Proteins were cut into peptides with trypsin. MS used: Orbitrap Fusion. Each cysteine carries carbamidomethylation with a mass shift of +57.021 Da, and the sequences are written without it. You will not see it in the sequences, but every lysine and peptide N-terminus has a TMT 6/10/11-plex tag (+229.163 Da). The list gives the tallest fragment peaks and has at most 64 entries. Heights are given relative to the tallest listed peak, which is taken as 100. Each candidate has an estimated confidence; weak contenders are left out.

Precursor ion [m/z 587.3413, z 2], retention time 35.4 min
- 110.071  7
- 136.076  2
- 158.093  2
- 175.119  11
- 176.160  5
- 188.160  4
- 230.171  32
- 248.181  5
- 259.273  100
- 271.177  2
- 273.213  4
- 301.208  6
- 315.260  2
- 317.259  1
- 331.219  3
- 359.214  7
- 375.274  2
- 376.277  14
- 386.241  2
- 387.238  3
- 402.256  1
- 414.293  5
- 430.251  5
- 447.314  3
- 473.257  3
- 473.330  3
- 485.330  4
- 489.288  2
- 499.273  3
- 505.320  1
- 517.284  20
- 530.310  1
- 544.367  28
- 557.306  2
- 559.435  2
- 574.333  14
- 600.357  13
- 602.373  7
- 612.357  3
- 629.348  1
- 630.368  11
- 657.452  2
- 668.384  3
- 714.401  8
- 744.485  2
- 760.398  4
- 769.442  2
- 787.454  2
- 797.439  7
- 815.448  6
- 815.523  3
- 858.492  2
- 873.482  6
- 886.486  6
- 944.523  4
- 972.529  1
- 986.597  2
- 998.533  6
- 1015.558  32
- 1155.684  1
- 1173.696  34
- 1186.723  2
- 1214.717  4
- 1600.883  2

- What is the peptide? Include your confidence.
  ALADNTALR
Assignment confidence: confident

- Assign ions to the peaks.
  158.09 = y1-NH3 | 175.12 = y1 | 230.17 = cleaved tag | 271.18 = y2-NH3 | 273.21 = a1 | 301.21 = b1 | 414.29 = b2 | 485.33 = b3 | 557.31 = y5-NH3 | 574.33 = y5 | 600.36 = b4 | 714.40 = b5 | 760.40 = y7 | 787.45 = a6 | 797.44 = b6-H2O | 815.45 = b6 | 858.49 = a7 | 873.48 = y8 | 886.49 = b7

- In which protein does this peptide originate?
  Alanine dehydrogenase (ald, Q08352), residues 331 to 339.

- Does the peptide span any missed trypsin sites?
  No, none.